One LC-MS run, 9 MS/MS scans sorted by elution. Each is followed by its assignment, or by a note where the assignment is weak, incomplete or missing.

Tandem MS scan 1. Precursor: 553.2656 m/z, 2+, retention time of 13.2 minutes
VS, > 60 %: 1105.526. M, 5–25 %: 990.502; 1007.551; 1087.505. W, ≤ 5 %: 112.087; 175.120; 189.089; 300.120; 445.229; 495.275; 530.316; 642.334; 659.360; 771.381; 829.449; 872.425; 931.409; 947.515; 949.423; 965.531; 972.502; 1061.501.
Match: DTTEEAQRR
Match confidence: highly likely
Also possible: none in contention
Neutral mass: 1104.517 Da
Ions assigned:
ion	m/z
R-NH3 immonium	112.087
y_1	175.120
a_2	189.089
b_3-H2O	300.120
y_7^2	445.229
y_4	530.316
y_5-NH3	642.334
y_5	659.360
y_6-NH3	771.381
y_7-NH3	872.425
b_8	931.409
y_8-H2O	972.502
y_8	990.502
prec	1105.526

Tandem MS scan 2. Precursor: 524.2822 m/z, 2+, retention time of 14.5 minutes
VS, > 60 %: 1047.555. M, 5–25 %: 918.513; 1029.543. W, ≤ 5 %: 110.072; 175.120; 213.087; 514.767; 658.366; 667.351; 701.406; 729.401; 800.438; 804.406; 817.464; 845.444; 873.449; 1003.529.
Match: EATQSRTVR
Match confidence: about even
Also possible: ETAQSRTVR [less likely]
The peaks leave doubt about the order of one residue pair.
Neutral mass: 1046.550 Da
Ions assigned (first sequence):
ion	m/z
y_1	175.120
y_6-NH3	729.401
a_8	845.444
b_8	873.449
y_8	918.513
prec	1047.555

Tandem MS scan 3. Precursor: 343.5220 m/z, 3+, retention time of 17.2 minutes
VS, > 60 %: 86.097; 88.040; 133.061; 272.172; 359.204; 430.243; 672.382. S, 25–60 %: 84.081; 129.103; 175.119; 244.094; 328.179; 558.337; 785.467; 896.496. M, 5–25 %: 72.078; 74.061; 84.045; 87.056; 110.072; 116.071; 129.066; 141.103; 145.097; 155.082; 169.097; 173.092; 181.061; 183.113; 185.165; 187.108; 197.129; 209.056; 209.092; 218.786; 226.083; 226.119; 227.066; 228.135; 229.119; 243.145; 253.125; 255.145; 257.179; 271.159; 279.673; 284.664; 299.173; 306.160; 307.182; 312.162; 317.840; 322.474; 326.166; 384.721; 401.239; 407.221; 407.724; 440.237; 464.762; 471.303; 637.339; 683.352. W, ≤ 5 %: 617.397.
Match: not identified
Neutral mass: 1027.544 Da

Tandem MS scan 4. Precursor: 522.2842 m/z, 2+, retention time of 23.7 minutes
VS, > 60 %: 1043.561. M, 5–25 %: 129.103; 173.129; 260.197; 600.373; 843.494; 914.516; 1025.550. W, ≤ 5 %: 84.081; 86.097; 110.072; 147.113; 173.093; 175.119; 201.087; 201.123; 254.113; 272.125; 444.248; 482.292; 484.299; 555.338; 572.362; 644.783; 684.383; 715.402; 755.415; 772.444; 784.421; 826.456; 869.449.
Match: AAEAEAGRLR
Match confidence: more likely than not
Also possible: AEAAEAGRLR [less likely]
The peaks leave doubt about the order of one residue pair.
Neutral mass: 1042.554 Da
Ions assigned (first sequence):
ion	m/z
L/I immonium	86.097
y_1	175.119
b_3-H2O	254.113
b_3	272.125
y_4-NH3	484.299
y_5-NH3	555.338
y_5	572.362
y_6-NH3	684.383
y_7-NH3	755.415
y_7	772.444
b_9	869.449
prec	1043.561
Probably co-isolated: SIKDPKDLK (2+, m/z 522.31): y_1 147.113, b_2 201.123, y_2 260.197, b_4 444.248, y_5 600.373, y_6 715.402, b_7 784.421, y_7 843.494

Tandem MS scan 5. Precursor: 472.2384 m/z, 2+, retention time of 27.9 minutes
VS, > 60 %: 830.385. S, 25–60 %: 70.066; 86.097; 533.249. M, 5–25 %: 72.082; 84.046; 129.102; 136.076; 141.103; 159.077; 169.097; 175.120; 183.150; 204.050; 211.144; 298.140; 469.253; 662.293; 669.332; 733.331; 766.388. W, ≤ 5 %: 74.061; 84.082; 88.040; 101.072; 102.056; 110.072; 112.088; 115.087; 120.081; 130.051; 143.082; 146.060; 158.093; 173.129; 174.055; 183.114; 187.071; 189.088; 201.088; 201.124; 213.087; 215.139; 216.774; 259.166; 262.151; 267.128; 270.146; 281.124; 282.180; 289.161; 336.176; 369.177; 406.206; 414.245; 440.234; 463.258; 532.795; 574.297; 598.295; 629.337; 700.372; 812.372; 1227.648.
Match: IPAEPM[Oxidation]GGR
Match confidence: highly likely
Also possible: none in contention
Neutral mass: 942.462 Da
Ions assigned:
ion	m/z
P immonium	70.066
E-H2O immonium	84.046
L/I immonium	86.097
E immonium	102.056
R-NH3 immonium	112.088
internal PA-CO	141.103
y_1-NH3	158.093
internal PA	169.097
y_1	175.120
a_2	183.150
internal AE	201.088
b_2	211.144
y_5^2	267.128
b_3	282.180
y_3	289.161
internal PAE	298.140
y_5-CH4SO	469.253
y_5	533.249
y_6-CH4SO	598.295
y_6	662.293
y_7-CH4SO	669.332
y_7	733.331
y_8-CH4SO	766.388
y_8-H2O	812.372
y_8	830.385

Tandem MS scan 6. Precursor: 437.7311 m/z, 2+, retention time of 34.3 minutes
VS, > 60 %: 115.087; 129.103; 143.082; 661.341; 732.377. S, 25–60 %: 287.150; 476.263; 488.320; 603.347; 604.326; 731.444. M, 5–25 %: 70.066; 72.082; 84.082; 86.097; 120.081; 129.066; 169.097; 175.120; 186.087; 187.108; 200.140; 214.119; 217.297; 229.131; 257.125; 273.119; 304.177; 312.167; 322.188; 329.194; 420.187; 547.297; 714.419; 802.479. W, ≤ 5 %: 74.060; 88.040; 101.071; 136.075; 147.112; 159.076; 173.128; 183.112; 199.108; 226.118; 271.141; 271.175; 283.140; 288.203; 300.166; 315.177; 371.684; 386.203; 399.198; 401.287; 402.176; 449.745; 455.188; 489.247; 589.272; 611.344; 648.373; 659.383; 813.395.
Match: AAAGGAFPRG
Match confidence: highly likely
Also possible: none in contention
Neutral mass: 873.448 Da
Ions assigned:
ion	m/z
P immonium	70.066
internal AG-CO	101.071
a_2	115.087
F immonium	120.081
internal AG	129.066
b_2	143.082
internal AGG	186.087
b_3	214.119
internal AAGG	257.125
b_4	271.141
y_3-NH3	312.167
y_3	329.194
b_6	399.198
y_4	476.263
y_5	547.297
y_6	604.326
y_7	661.341
y_8	732.377

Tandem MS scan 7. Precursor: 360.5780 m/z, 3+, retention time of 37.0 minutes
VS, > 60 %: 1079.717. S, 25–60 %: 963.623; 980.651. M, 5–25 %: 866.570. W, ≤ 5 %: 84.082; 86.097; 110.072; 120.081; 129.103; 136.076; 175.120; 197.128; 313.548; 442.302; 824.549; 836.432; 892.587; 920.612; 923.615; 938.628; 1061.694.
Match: VPARIRVLR
Match confidence: more likely than not
Also possible: none in contention
Neutral mass: 1078.712 Da
Ions assigned:
ion	m/z
L/I immonium	86.097
y_1	175.120
b_2	197.128
y_7^2	442.302
y_7-NH3	866.570
y_8-NH3	963.623
y_8	980.651
prec	1079.717

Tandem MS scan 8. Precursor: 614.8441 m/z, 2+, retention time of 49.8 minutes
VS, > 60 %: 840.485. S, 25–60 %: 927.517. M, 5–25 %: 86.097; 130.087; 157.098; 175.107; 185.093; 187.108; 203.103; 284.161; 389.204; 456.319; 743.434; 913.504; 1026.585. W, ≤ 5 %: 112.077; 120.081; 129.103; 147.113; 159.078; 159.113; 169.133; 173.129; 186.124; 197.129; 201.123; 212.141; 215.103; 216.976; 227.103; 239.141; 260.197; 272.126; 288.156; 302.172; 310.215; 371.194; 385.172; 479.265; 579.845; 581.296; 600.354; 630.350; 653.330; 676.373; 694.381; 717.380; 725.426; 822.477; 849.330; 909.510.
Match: none found
Neutral mass: 1227.674 Da

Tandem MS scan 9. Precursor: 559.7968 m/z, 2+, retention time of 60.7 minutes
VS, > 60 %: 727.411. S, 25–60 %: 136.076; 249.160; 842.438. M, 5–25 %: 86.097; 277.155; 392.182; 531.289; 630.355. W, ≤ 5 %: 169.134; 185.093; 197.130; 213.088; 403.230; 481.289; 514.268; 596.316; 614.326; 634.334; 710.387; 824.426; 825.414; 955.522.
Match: no peptide assigned
Neutral mass: 1117.579 Da

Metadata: The biological source of the sample is Homo sapiens. Sample details: extract: MHC class I immunoprecipitated peptides. Undigested sample; no protease applied. Instrument used: orbitrap.